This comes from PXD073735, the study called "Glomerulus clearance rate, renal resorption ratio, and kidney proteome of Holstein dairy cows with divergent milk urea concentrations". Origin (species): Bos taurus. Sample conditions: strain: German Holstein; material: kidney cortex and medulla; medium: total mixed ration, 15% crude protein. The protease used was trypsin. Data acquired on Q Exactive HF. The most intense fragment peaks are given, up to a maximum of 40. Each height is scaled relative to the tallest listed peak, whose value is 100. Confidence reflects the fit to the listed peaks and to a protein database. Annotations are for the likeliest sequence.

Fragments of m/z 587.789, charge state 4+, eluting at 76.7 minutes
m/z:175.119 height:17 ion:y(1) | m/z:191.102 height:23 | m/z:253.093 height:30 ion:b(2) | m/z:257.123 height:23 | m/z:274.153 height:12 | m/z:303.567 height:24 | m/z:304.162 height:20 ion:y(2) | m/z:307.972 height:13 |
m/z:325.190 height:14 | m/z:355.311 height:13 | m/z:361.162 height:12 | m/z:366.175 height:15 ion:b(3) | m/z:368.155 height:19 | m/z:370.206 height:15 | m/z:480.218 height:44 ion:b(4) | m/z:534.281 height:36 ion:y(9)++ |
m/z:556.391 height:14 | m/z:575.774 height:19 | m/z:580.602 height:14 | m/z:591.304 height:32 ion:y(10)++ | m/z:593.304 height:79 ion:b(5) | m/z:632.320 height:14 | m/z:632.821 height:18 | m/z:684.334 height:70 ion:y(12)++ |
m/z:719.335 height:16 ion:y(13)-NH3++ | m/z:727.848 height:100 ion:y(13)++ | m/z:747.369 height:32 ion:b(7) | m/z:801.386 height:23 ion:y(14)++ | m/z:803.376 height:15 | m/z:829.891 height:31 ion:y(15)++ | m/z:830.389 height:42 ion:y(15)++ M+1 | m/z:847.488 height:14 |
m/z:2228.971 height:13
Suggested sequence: DHINLPGFSGENPLRGPNEER [very high]
Elemental formula: C100H154N32O34; Theoretical neutral mass: 2347.1305 Da; Share of listed intensity explained: 67%; Bond coverage: 12 of 20; Order not shown by the fragments: D1-H2, G10-E11, P13-E19